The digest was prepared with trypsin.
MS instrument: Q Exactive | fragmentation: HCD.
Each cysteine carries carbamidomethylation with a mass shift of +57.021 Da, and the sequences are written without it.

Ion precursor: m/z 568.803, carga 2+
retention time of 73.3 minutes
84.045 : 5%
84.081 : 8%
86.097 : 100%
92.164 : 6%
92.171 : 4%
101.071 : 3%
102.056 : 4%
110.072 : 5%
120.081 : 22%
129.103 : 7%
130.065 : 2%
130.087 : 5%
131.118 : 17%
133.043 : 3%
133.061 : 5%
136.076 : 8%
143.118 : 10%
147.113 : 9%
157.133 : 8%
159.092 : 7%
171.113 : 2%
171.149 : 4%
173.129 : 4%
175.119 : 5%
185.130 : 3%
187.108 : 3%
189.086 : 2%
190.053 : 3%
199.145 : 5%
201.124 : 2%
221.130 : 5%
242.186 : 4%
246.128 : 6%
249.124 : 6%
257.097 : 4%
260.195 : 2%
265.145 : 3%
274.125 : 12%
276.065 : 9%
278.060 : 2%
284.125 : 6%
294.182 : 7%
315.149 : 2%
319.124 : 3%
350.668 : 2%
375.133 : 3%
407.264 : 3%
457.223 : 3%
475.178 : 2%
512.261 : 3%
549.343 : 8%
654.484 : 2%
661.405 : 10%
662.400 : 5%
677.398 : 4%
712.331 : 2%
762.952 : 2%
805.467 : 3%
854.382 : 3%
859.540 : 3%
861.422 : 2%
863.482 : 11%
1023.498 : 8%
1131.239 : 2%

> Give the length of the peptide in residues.
9 residues.

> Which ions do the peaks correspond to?
84.05  Q-17 immonium
84.08  K-17 immonium
86.10  L/I immonium
101.07  Q immonium
120.08  F immonium
129.10  y1-18
130.09  y1-17
133.04  C(cam) immonium
147.11  y1
157.13  int. AI-28
159.09  W immonium
185.13  int. AI
246.13  a2
274.13  b2
294.18  y2
315.15  int. WQ
407.26  y3
457.22  int. WQAA
475.18  int. CWQ
512.26  y8^2
549.34  y5
677.40  y6
712.33  b6-18
863.48  y7
1023.50  y8

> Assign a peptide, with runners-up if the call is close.
ICWQAAIFK
Reliability: firm, 99%

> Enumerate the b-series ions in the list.
b2.

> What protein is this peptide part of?
Phosphatidylinositol 4-kinase alpha (Pi4ka, E9Q3L2), residues 1845 to 1853.

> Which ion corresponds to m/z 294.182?
m/z 294.182, ion y2, the last 2 residues (FK), charge 1+.

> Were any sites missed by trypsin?
Count: 0.